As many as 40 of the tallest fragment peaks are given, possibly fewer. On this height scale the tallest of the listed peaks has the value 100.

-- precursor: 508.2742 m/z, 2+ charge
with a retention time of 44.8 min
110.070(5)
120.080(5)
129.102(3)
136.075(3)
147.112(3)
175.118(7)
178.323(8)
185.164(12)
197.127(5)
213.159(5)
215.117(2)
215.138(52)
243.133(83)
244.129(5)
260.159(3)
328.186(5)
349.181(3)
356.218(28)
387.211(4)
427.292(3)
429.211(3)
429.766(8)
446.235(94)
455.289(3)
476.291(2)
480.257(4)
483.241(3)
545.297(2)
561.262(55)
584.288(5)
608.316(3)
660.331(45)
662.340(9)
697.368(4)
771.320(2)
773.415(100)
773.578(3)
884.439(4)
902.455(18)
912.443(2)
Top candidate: LELVDPSSR
Assignment confidence: near certain
Alternatives: n/a
Modifications: none; Elemental formula: C43H74N12O16; Monoisotopic mass: 1014.5346 Da; Bonds covered: 7 of 8; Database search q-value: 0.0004; Measured neutral mass: 1014.534 Da; Residues whose order the peaks leave open: none
What each peak is:
175.118 y1
185.164 internal LV-CO
213.159 internal LV
215.138 a2
243.133 b2
328.186 internal LVD
349.181 y3
356.218 b3
387.211 y7^2
427.292 a4
429.211 y4-NH3
446.235 y4
455.289 b4
561.262 y5
660.331 y6
773.415 y7
884.439 y8-H2O
902.455 y8

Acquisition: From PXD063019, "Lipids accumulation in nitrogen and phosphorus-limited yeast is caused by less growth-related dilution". Organisms in this study: Yarrowia lipolytica and Rhodotorula toruloides. Cryomilled cells lysed in SDS, reduced, NEM-alkylated, methanol-chloroform precipitated, UPS2 spiked, LysC/trypsin digested, medium-pH reverse-phase fractionated into 24 fractions; label-free DDA on nLC-1200 with Orbitrap Fusion Lumos, 90-min gradient. Experimental condition: strain: IFO0880; material: cells; method: label-free data-dependent acquisition, Orbitrap Fusion Lumos. Digestion was done with trypsin. The technique used to fragment the peptides was HCD.